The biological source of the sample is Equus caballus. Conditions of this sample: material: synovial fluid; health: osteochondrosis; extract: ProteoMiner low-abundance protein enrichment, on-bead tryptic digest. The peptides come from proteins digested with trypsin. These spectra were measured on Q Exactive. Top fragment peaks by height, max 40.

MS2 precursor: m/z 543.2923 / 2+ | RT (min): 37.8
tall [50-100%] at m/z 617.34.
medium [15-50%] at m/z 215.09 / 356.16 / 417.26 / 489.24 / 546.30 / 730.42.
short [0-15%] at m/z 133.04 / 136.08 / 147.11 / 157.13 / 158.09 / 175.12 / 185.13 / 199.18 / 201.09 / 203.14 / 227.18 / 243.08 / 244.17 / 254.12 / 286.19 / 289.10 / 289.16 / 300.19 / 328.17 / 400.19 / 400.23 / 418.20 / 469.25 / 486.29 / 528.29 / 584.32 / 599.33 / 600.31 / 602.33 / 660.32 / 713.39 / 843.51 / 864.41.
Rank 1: C[+39.9949]VLLAENRK
Chance of being right: 0.75
Labelled peaks: 147.11 (y1); 157.13 (LA-CO internal); 185.13 (LA internal); 199.18 (LL-CO internal); 201.09 (AE internal); 215.09 (a2); 227.18 (LL internal); 243.08 (b2); 286.19 (y2-NH3); 328.17 (a3); 356.16 (b3); 400.19 (ENR internal); 400.23 (y3-NH3); 417.26 (y3); 469.25 (b4); 528.29 (y4-H2O); 546.30 (y4); 599.33 (y5-H2O); 600.31 (y5-NH3); 617.34 (y5); 713.39 (y6-NH3); 730.42 (y6); 843.51 (y7)